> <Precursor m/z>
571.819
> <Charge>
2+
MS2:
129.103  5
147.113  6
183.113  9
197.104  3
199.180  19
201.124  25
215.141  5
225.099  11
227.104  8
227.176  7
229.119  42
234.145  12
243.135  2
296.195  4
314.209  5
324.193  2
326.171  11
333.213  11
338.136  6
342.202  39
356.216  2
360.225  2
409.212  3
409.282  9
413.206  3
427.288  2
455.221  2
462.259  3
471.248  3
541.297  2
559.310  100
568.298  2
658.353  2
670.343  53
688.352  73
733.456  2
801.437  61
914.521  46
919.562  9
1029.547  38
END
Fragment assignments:
147.113 → y1+
234.145 → y2+
333.213 → y3+
462.259 → y4+
559.310 → y5+
688.352 → y6+
801.437 → y7+
914.521 → y8+
1029.547 → y9+
229.119 → b2+
342.202 → b3+
129.103 → y1-H2O+
541.297 → y5-H2O+
670.343 → y6-H2O+
324.193 → b3-H2O+
201.124 → a2+
314.209 → a3+
199.180 → LI-CO internal
215.141 → IE-CO internal
227.104 → EP internal
227.176 → LI internal
243.135 → IE internal
326.171 → PEV internal
356.216 → LIE internal
413.206 → PEVS internal
471.248 → DLIE internal
Best hit: LDLIEPEVSK (confidence 99%)
Mods: none; Elemental formula: C51H87N11O18; Monoisotopic mass: 1141.6231 Da; Backbone bonds with an ion: 9 of 9; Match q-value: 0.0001; Protein match: Protein lava lamp-like (LOC113508037, A0A7E5X0V2); Measured neutral mass: 1141.623 Da; Residues whose order the peaks leave open: none

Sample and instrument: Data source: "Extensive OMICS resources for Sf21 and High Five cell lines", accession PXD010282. Organisms in this study: Spodoptera frugiperda and Trichoplusia ni. The enzyme used for digestion was trypsin. Where isotope peaks gave a fragment's charge, it was converted to its singly charged m/z.